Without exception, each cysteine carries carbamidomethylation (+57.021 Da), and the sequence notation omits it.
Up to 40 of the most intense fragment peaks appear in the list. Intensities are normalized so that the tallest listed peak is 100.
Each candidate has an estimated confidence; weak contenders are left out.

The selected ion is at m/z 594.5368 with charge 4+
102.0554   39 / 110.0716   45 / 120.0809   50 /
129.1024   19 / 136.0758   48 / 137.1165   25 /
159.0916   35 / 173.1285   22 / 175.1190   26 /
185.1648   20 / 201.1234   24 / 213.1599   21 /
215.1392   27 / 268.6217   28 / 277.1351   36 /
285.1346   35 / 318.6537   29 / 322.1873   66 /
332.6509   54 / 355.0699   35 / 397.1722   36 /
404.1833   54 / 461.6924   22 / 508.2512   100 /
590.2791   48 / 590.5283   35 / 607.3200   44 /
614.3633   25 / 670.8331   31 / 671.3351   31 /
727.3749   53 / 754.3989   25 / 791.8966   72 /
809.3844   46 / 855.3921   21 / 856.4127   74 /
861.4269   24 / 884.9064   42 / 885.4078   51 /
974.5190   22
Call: HFHNQEELLRFDSDVGEFR (high)
Modified residues: none
Theoretical neutral mass: 2374.1091 Da
Error: +3.8 ppm
Intensity explained: 65%
Observed mass: 2374.118 Da
Order taken from the database: H1-F2, H3-N4, L9-D12, S13-D14, G16-E17
Fragment assignments:
102.0554   39 immonium E / 110.0716   45 immonium H / 120.0809   50 immonium F /
129.1024   19 ? / 136.0758   48 ? / 137.1165   25 ? /
159.0916   35 ? / 173.1285   22 ? / 175.1190   26 y1 /
185.1648   20 ? / 201.1234   24 ? / 213.1599   21 ? /
215.1392   27 ? / 268.6217   28 b4++ / 277.1351   36 ? /
285.1346   35 b2 / 318.6537   29 ? / 322.1873   66 y2 /
332.6509   54 b5++ / 355.0699   35 ? / 397.1722   36 b6++ /
404.1833   54 b3-H2O / 461.6924   22 b7++ / 508.2512   100 y4 /
590.2791   48 ? / 590.5283   35 ? / 607.3200   44 y5 /
614.3633   25 ? / 670.8331   31 y11++ / 671.3351   31 y11++ 13C /
727.3749   53 y12++ / 754.3989   25 ? / 791.8966   72 y13++ /
809.3844   46 y7 / 855.3921   21 ? / 856.4127   74 y14++ /
861.4269   24 ? / 884.9064   42 b14++ / 885.4078   51 b14++ 13C /
974.5190   22 ?

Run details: The sample analysed here came from Homo sapiens. Experimental condition: material: prostate tissue, FFPE radical prostatectomy; extract: whole cell protein extract, FASP digest; method: super-SILAC spike-in, SAX fractionation, Q Exactive. Fragmentation technique: HCD.